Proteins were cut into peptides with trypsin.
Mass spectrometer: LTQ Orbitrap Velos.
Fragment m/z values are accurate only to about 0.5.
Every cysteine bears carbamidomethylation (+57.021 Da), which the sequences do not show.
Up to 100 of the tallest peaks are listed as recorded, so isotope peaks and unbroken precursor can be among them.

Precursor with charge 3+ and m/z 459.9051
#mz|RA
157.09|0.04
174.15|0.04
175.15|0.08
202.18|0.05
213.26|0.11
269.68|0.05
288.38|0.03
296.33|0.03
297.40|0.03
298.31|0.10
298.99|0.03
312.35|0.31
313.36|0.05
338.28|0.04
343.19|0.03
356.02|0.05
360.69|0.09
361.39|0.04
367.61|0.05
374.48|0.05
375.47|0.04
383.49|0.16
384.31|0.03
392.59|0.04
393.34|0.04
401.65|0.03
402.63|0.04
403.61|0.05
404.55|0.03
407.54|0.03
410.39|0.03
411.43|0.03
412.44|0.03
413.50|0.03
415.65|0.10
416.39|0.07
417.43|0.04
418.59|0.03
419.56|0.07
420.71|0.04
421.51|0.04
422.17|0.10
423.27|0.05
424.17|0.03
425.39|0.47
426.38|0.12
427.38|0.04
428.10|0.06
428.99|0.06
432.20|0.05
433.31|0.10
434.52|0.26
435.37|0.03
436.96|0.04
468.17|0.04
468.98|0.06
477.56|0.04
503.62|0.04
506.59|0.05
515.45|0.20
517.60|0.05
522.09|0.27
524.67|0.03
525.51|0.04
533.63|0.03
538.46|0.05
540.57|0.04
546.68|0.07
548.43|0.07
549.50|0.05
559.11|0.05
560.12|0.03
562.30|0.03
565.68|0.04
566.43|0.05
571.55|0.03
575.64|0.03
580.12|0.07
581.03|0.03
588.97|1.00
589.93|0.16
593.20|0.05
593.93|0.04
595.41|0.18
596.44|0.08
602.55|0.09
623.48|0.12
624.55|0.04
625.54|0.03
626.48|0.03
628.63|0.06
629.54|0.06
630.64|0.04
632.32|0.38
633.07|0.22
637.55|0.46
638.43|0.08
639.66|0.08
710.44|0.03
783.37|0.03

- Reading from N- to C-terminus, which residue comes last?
  Arginine, R.

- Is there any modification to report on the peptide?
  No, none to report.

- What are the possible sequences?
  RPGSAPGASGDLHR
Match confidence: probable, 90%

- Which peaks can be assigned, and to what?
    175.15 y1
  213.26 y3++
  312.35 y2 or b7++
  425.39 y3
  426.38 y3 13C
  566.43 b6
  602.55 b13++ or y13-H2O++
  623.48 b7
  624.55 b7 13C

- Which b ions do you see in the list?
  b6 and b7.

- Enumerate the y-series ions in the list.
  y1 and y3.